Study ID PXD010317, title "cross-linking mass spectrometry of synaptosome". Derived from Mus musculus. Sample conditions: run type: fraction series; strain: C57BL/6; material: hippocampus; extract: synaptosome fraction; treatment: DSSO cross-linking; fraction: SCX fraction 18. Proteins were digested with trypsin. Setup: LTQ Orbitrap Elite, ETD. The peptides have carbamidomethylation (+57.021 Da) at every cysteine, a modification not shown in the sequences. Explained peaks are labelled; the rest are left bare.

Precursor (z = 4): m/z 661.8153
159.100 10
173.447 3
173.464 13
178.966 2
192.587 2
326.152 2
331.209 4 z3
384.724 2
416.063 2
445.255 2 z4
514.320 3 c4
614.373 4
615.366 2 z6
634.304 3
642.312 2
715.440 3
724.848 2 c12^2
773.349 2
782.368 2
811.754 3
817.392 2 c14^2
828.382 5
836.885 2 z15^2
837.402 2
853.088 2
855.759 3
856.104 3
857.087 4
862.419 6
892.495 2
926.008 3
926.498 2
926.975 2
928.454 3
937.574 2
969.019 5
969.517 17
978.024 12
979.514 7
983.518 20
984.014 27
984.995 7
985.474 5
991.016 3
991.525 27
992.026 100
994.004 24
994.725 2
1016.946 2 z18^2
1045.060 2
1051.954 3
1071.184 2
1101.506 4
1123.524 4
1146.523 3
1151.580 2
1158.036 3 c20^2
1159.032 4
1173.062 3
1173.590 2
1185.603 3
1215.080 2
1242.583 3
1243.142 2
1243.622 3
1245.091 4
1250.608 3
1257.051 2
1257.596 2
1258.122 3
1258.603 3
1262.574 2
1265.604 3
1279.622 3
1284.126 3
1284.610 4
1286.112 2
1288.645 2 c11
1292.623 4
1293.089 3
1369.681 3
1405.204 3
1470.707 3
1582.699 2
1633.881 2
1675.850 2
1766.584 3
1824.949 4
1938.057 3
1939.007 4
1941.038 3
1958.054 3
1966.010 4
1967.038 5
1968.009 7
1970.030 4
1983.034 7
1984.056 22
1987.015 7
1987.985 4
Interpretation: FHVIVAECAPFCQGHEMAVNLSK
Match probability: 90%
Lower-ranked matches: none in contention
Formula: C116H178N32O33S3
Precursor error: -2.8 ppm
Matched intensity: 5%
Source protein: Translation initiation factor eIF2B subunit beta (Eif2b2, Q99LD9)
Protein positions: 187-209
Protein's organism: Mus musculus
Observed mass: 2643.232 Da